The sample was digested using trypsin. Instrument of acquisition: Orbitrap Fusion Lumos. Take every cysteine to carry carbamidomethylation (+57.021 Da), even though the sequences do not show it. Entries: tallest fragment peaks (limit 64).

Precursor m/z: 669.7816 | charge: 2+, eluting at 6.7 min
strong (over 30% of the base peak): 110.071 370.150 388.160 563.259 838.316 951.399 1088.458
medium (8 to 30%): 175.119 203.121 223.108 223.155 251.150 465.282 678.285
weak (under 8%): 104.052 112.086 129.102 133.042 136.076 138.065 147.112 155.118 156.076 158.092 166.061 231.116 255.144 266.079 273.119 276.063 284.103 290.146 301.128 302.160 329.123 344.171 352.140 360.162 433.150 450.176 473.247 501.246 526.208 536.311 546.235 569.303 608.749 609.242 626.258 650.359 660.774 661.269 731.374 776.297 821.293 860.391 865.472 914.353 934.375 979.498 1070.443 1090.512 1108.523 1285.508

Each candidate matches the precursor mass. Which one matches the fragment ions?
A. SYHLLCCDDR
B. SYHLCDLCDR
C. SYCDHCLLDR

B, i.e. SYHLCDLCDR.

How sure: 99%
Labelled peaks:
| m/z | ion |
|---|---|
| 175.119 | y1 |
| 290.146 | y2 |
| 450.176 | y3 |
| 563.259 | y4 |
| 678.285 | y5 |
| 838.316 | y6 |
| 951.399 | y7 |
| 1088.458 | y8 |
| 626.258 | y9++ |
| 388.160 | b3 |
| 501.246 | b4 |
| 661.269 | b5 |
| 776.297 | b6 |
| 158.092 | y1-NH3 |
| 273.119 | y2-NH3 |
| 433.150 | y3-NH3 |
| 546.235 | y4-NH3 |
| 821.293 | y6-NH3 |
| 934.375 | y7-NH3 |
| 1070.443 | y8-H2O |
| 370.150 | b3-H2O |
| 223.108 | a2 |
| 360.162 | a3 |
| 473.247 | a4 |
| 660.774 | precursor-H2O++ |
| 223.155 | internal HL-CO |
| 251.150 | internal HL |
| 276.063 | internal CD |
| 301.128 | internal YH |
| 526.208 | internal HLCD |
| 110.071 | immonium H |
| 112.086 | immonium R-NH3 |
| 133.042 | immonium C(cam) |
| 136.076 | immonium Y |